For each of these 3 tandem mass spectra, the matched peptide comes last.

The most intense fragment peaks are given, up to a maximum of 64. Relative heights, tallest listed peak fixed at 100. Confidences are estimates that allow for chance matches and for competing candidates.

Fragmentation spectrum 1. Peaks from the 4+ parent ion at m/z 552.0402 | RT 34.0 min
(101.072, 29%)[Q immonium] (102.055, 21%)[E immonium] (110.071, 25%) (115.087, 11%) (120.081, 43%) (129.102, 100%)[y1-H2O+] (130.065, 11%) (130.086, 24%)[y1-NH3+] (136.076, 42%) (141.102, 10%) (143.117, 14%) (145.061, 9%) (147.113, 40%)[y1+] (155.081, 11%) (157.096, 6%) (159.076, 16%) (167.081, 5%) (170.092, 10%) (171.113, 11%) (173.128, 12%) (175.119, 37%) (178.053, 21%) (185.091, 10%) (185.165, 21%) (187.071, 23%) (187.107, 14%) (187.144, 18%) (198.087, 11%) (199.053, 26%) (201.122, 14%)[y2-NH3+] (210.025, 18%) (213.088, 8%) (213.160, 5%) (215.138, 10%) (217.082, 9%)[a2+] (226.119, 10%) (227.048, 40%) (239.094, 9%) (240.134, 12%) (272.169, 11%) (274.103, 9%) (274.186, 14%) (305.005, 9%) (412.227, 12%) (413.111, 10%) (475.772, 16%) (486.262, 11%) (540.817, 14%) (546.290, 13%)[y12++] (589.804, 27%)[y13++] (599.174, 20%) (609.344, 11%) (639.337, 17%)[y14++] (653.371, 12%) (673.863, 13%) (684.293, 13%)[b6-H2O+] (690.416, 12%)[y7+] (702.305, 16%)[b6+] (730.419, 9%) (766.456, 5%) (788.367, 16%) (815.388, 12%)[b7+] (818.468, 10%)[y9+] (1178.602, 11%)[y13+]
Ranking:
#1 DEKNQSIIVSGESGAGKTVSAK (90%)
Chemical formula: C91H157N27O36
Bonds covered: 8 of 21

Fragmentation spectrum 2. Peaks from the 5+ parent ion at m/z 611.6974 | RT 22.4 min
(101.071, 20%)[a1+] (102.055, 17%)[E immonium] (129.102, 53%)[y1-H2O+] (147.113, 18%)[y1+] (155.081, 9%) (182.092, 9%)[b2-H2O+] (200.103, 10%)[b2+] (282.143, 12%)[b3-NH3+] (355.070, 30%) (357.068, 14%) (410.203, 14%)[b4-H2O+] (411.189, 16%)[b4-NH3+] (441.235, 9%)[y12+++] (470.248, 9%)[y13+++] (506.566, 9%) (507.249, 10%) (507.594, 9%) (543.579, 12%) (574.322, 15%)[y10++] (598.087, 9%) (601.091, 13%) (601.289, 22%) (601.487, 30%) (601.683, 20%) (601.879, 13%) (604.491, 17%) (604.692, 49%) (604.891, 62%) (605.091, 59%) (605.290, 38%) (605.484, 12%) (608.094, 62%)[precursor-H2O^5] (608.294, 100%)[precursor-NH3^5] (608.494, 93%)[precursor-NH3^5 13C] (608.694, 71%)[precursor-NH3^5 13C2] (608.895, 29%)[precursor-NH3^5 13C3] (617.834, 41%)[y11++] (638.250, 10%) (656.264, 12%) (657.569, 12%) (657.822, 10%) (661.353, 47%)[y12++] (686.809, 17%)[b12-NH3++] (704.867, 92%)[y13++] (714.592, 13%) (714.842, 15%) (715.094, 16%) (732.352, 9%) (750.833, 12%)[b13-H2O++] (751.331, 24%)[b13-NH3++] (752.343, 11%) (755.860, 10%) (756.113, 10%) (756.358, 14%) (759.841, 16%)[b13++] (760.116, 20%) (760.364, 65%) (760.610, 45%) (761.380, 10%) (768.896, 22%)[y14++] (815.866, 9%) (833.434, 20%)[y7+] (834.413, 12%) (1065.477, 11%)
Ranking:
#1 QAVEMKNDKSEEEQSSSSVKKDETNVK (90%)
Chemical formula: C123H208N36O52S
Bonds covered: 8 of 26

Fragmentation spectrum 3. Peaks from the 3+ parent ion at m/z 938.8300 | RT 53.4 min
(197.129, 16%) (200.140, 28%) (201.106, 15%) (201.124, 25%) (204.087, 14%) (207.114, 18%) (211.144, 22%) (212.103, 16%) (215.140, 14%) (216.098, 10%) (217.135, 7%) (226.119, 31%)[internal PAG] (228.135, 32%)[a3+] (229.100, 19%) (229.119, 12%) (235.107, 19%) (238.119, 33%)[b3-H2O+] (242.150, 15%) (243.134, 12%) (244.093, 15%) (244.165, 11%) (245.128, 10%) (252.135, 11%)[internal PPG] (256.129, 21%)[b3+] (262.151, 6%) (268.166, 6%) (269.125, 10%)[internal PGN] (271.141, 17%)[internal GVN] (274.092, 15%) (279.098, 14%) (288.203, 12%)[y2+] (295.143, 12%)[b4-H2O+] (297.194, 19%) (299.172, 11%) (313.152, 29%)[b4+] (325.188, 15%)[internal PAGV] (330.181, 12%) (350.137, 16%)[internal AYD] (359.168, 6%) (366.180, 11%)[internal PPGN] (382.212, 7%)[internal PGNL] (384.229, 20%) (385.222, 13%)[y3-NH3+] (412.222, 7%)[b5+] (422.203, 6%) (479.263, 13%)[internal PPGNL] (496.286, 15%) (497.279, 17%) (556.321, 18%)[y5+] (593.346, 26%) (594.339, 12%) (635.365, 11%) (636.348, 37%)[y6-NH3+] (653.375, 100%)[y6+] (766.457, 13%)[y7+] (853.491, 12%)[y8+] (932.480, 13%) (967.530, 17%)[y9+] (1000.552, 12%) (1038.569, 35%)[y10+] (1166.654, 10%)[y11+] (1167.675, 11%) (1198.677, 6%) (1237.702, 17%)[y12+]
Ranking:
#1 SPAGVNLLSFAYDLEAKANSLPPGNLR (90%)
Chemical formula: C126H200N34O39
Bonds covered: 12 of 26

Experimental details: Sample source (organism): Homo sapiens. The protein sample was treated with trypsin for digestion. Fragmented using HCD.